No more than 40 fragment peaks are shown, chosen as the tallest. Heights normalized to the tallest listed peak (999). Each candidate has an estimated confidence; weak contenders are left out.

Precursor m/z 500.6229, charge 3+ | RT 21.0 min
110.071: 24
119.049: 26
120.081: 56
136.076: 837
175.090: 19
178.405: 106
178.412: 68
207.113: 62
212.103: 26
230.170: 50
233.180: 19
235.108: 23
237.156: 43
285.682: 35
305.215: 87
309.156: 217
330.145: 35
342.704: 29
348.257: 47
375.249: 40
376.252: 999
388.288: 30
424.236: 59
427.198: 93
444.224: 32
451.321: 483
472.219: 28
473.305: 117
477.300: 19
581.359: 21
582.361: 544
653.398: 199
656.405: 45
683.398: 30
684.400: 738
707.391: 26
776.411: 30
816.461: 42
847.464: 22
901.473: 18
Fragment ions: {"451.321": "y1 +K[TMTpro]", "582.361": "y2 +M", "653.398": "y3 +A", "816.461": "y4 +Y", "376.252": "b1 +[TMTpro]-A", "473.305": "b2 +P", "684.400": "b4 +PN", "847.464": "b5 +Y", "901.473": "b6-NH3", "348.257": "a1", "656.405": "a4", "207.113": "internal-YA-CO", "212.103": "internal-PN", "235.108": "internal-YA", "309.156": "internal-PPN", "472.219": "internal-PPNY", "136.076": "imm Y", "305.215": "intact tag"}
Call: [TMTpro]-APPNYAMK[TMTpro] (confidence 99%)
Mods: a TMTpro tag on the N-terminus and a TMTpro tag on K8; Chemical formula: C56[13C]14H112N12[15N]4O17S; Theoretical neutral mass: 1498.8463 Da; Precursor mass error: +0.4 ppm; Species: Homo sapiens

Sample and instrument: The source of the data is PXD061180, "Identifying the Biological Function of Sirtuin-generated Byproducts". Source species: Homo sapiens. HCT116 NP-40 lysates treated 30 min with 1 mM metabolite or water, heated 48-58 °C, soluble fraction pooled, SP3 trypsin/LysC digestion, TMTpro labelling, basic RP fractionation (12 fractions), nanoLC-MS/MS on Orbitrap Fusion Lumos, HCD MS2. Experimental condition: strain: HCT116; material: cell lysate; extract: soluble fraction after 48-58 °C heat gradient; multiplexed treatments: water control, O-acetyl-ADP-ribose, ADP-ribose, nicotinamide, NAD, AMP (1 mM each). Protease for the digest: trypsin. Measured on Orbitrap Fusion Lumos (HCD).